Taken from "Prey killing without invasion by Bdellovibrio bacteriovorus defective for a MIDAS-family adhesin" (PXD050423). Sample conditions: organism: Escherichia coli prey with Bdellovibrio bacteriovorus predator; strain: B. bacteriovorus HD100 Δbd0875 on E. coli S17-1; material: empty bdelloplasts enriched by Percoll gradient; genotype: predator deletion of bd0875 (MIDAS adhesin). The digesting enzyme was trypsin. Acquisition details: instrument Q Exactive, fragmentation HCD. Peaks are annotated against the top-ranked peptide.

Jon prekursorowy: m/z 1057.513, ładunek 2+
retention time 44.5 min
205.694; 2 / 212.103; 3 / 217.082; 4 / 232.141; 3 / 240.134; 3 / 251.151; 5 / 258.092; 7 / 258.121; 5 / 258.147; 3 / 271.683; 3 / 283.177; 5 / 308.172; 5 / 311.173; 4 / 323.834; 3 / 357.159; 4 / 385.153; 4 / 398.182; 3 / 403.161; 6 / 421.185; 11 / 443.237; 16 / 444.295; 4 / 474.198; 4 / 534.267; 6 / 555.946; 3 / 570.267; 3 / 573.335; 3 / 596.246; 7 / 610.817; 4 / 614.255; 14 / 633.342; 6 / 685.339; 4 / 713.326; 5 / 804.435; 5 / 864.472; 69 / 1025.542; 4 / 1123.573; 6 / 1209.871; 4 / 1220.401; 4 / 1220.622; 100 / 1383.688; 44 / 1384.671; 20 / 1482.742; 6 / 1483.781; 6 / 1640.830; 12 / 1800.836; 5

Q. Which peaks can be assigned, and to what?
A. y2 +GR = 232.14, y4 +IV = 444.30, y5 +E = 573.34, y8 +PGH = 864.47, y10 +C(cam)V = 1123.57, y11 +P = 1220.62, y11^2 = 610.82, y12 +Y = 1383.69, y13 +V = 1482.74, y15 +GT = 1640.83, b2 +SE = 217.08, b3 +W = 403.16, b4 +A = 474.20, b3-H2O = 385.15, b6-H2O = 614.26, b7-H2O = 713.33, int GTV-H2O = 240.13, int PC(cam) = 258.09, int GTV = 258.15, int PC(cam)V = 357.16, int PGHE = 421.19, int PGHEI = 534.27, int PGHEIV = 633.34

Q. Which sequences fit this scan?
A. SEWAGTVYPC(cam)VPGHEIVGR [almost certain]

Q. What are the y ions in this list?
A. y2, y4, y5, y8, y10, y11, y12, y13 and y15.

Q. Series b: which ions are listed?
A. b2, b3 and b4.